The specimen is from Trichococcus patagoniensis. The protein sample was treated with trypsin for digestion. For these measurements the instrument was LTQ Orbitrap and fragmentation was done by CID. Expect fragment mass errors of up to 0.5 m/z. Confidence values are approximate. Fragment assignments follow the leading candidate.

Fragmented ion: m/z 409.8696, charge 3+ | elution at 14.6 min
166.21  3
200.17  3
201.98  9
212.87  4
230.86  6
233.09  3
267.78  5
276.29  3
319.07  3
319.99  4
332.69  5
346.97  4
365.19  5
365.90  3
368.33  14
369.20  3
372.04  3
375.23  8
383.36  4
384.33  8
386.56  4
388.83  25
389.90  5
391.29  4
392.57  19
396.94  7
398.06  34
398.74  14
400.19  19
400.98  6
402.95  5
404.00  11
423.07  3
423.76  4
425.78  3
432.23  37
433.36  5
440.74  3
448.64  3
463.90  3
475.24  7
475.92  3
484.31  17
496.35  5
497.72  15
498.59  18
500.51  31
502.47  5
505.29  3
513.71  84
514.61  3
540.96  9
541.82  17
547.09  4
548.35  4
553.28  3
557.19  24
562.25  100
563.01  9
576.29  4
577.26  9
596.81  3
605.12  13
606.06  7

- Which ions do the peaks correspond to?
  y6^2+ 368.33
y7^2+ +Q 432.23
y8^2+ +Y 513.71
y9^2+ +S 557.19
b2 +NS 201.98
b3 +Y 365.19
precursor-H2O^3+ 404.00

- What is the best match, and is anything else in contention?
  NSYQAGFERR
Match confidence: very strong